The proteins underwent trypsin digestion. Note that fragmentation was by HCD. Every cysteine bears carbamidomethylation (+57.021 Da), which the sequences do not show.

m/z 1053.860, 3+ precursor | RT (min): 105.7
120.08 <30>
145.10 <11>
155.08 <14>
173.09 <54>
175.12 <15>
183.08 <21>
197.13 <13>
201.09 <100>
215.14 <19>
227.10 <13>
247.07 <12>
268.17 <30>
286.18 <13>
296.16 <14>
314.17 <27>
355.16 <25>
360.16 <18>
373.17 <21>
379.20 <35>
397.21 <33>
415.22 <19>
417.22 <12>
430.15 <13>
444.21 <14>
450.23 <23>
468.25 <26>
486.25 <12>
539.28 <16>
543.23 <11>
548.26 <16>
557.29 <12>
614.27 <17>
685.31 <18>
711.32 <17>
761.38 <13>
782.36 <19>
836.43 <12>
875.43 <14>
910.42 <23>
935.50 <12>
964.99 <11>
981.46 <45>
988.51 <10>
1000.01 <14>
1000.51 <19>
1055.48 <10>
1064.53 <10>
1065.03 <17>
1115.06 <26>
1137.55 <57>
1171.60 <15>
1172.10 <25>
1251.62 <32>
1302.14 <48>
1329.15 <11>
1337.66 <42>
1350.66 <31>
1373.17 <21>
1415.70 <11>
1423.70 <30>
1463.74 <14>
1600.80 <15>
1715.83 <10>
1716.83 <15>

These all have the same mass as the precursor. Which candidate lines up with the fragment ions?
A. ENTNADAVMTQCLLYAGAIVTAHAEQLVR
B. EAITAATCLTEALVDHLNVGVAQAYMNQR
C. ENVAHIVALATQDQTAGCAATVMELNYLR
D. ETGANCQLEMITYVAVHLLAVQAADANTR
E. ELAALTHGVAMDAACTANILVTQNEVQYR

It's B: EAITAATCLTEALVDHLNVGVAQAYMNQR.

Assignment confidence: 99%
Fragment matches: 175.12 y1+ | 417.22 y3+ | 548.26 y4+ | 711.32 y5+ | 782.36 y6+ | 910.42 y7+ | 981.46 y8+ | 1137.55 y10+ | 1350.66 y12+ | 1463.74 y13+ | 1600.80 y14+ | 1715.83 y15+ | 1000.01 y18++ | 1064.53 y19++ | 1115.06 y20++ | 1171.60 y21++ | 1251.62 y22++ | 1302.14 y23++ | 1337.66 y24++ | 1373.17 y25++ | 1423.70 y26++ | 201.09 b2+ | 314.17 b3+ | 415.22 b4+ | 486.25 b5+ | 557.29 b6+ | 1329.15 y24-NH3++ | 183.08 b2-H2O+ | 296.16 b3-H2O+ | 397.21 b4-H2O+ | 468.25 b5-H2O+ | 539.28 b6-H2O+ | 173.09 a2+ | 286.18 a3+ | 197.13 int IT-H2O | 215.14 int IT | 1000.51 y18++ isotope | 1065.03 y19++ isotope | 1172.10 y21++ isotope | 1716.83 y15+ isotope